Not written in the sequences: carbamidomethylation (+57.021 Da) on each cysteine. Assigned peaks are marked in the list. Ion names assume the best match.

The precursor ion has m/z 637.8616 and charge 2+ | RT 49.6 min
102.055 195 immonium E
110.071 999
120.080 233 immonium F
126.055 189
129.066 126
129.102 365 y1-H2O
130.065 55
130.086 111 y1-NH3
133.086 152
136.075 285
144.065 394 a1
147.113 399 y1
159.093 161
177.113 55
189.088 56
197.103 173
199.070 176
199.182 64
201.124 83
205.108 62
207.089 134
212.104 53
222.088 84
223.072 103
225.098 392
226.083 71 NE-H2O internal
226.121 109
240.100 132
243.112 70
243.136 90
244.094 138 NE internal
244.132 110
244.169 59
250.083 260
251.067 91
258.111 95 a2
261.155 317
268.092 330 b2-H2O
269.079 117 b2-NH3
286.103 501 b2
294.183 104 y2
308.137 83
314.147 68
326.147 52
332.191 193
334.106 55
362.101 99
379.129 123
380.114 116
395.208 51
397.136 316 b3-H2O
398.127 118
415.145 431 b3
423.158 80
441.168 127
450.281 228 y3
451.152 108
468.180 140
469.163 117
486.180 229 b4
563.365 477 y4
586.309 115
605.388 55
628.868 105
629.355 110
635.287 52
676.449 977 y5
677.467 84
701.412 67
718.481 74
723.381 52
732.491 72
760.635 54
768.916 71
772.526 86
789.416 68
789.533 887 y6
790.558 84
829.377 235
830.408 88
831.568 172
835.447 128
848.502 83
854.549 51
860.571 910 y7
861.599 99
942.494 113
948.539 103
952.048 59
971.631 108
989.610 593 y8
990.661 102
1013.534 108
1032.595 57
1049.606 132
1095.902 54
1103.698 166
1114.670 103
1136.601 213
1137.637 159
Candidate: [Acetyl]-ENEALLLRFK
Confidence: confident, 99%
Close rivals: none
Mods: acetylation on the N-terminus
Elemental formula: C58H95N15O17
Calculated mass: 1273.7030 Da
Explained intensity: 46%
Protein match: Fermitin family homolog 2 (FERMT2, Q96AC1)
Neutral mass: 1273.709 Da

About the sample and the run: Organism(s): Homo sapiens. Proteins were subjected to digestion with trypsin. Fragmentation technique: HCD.